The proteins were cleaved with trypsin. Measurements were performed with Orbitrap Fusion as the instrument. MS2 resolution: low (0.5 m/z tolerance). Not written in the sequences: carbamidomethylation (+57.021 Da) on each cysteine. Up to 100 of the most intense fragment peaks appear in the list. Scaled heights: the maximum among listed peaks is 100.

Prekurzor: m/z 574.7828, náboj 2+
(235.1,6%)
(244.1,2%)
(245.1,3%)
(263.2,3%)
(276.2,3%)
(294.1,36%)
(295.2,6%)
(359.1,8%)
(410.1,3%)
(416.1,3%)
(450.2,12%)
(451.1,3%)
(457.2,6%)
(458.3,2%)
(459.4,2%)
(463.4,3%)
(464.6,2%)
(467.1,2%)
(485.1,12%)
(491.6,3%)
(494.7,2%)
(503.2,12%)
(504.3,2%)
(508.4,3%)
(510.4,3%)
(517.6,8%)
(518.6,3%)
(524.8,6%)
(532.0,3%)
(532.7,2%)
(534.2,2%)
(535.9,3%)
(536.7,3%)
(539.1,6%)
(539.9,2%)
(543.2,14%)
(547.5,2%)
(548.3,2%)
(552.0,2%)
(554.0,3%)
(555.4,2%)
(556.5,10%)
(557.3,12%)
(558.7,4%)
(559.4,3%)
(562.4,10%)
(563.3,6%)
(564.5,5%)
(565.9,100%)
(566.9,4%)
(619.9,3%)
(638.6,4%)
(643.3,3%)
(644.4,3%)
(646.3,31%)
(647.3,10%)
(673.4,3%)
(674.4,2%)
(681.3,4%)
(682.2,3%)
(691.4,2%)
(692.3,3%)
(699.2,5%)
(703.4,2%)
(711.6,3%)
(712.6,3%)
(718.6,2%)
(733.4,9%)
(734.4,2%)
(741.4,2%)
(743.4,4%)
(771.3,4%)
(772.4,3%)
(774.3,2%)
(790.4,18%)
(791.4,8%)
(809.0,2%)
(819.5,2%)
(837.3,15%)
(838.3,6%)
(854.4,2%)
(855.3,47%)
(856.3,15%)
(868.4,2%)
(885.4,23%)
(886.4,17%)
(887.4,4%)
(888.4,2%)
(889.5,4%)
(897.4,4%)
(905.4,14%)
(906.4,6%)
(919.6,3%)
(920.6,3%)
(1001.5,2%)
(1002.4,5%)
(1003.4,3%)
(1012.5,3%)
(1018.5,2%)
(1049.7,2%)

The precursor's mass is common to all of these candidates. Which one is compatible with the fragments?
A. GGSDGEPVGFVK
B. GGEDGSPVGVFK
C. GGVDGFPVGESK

B, which is GGEDGSPVGVFK.

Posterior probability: 0.99
Fragment matches: 294.1 -> y2+ | 450.2 -> y4+ | 646.3 -> y6+ | 733.4 -> y7+ | 790.4 -> y8+ | 905.4 -> y9+ | 244.1 -> b3+ | 359.1 -> b4+ | 416.1 -> b5+ | 503.2 -> b6+ | 699.2 -> b8+ | 855.3 -> b10+ | 1002.4 -> b11+ | 276.2 -> y2-H2O+ | 485.1 -> b6-H2O+ | 681.3 -> b8-H2O+ | 837.3 -> b10-H2O+ | 565.9 -> p-H2O++ | 451.1 -> y4+ iso1 | 504.3 -> b6+ iso1 | 647.3 -> y6+ iso1 | 734.4 -> y7+ iso1 | 791.4 -> y8+ iso1 | 838.3 -> b10-H2O+ iso1 | 856.3 -> b10+ iso1 | 906.4 -> y9+ iso1 | 1003.4 -> b11+ iso1